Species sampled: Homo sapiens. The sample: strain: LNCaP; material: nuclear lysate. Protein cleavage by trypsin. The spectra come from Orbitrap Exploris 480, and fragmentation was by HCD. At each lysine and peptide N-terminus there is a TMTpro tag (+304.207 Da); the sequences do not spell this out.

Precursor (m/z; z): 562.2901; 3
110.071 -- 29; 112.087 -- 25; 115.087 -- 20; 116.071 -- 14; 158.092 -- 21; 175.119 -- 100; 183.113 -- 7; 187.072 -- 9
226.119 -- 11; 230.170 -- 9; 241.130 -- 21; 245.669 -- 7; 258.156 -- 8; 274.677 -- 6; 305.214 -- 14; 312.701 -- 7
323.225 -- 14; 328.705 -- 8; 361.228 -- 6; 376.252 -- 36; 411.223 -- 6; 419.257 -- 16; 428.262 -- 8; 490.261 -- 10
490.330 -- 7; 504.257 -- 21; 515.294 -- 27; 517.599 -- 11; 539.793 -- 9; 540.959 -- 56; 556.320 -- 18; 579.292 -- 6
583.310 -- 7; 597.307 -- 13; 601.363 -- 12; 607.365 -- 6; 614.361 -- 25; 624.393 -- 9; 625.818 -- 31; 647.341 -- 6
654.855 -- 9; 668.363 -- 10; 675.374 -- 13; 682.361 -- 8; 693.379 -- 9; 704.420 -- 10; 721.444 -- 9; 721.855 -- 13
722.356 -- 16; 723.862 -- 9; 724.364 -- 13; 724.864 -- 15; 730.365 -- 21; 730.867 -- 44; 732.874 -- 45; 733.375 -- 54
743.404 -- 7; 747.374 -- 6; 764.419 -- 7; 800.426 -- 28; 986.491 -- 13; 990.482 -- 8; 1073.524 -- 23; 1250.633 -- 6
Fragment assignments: 112.087 -> Imm-R-NH3, 158.092 -> y1-NH3, 175.119 -> y1, 258.156 -> y2-CH4SO, 274.677 -> b2²⁺, 305.214 -> tag ion, 411.223 -> b5²⁺, 428.262 -> y4-CH4SO, 504.257 -> b7²⁺, 515.294 -> y5-CH4SO, 540.959 -> precursor-CH4SO³⁺, 579.292 -> y5, 597.307 -> b9²⁺, 614.361 -> y6-CH4SO, 625.818 -> b10²⁺, 675.374 -> b4-NH3, 682.361 -> b11²⁺, 743.404 -> y7-CH4SO, 800.426 -> y8-CH4SO, 986.491 -> y10-CH4SO, 990.482 -> b7-NH3, 1073.524 -> y11-CH4SO, 1250.633 -> b10
Potential peptides:
  SRSGEGEVSGLM(+15.99)R (confidence 0.99)
Mods: oxidation on M12
Molecular formula: C61[13C]7H118N20[15N]2O25S
Monoisotopic mass: 1683.8535 Da
Error: -3.0 ppm
Bond coverage: 8 of 12
From protein: Transcription intermediary factor 1-beta (TRIM28, Q13263)
Measured neutral mass: 1683.848 Da
Residues whose order the peaks leave open: S1-R2, S3-E5, G6-E7